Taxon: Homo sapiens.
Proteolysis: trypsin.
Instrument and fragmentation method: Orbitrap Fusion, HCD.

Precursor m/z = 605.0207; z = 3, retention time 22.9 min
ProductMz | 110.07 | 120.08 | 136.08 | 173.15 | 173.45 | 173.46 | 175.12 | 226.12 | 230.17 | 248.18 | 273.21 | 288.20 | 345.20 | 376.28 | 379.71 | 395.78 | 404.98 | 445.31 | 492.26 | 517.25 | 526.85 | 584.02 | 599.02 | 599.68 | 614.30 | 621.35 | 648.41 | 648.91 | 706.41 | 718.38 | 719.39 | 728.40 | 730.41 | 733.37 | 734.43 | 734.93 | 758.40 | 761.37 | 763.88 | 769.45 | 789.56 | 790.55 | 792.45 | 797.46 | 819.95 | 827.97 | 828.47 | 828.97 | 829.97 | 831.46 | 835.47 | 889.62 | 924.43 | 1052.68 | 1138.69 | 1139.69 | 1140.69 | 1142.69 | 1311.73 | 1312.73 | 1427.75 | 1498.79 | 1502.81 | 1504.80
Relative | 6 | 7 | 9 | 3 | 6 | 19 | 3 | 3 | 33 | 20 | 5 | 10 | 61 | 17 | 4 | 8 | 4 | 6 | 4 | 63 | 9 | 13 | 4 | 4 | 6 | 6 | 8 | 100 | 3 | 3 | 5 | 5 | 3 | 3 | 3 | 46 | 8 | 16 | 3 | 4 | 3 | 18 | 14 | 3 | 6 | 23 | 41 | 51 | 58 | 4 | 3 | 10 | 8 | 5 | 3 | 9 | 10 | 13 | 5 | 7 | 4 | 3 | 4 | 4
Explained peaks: {"376.28": "y1", "790.55": "y3", "395.78": "y3^2", "889.62": "y4", "445.31": "y4^2", "1052.68": "y5", "526.85": "y5^2", "648.91": "y7^2", "734.93": "y9^2", "345.20": "b1", "517.25": "b3", "614.30": "b4", "761.37": "b5", "924.43": "b6", "719.39": "b9^2", "733.37": "a5", "599.02": "prec-H2O^3", "120.08": "imm F", "136.08": "imm Y", "230.17": "cleaved tag"}
Likeliest peptide: [+229.1629]-N[+0.9840]GDPFYVGK[+229.1629]K[+229.1629] (99%)
Mods: a TMT 6/10/11-plex tag on the N-terminus, deamidation on N1, a TMT 6/10/11-plex tag on K9 and a TMT 6/10/11-plex tag on K10; Formula: C76[13C]12H136N15[15N]3O22; Monoisotopic mass: 1812.0390 Da; Mass error: +0.7 ppm; Intensity explained: 51%; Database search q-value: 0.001; Neutral mass: 1812.040 Da; Order taken from the database: G2-D3, G8-K9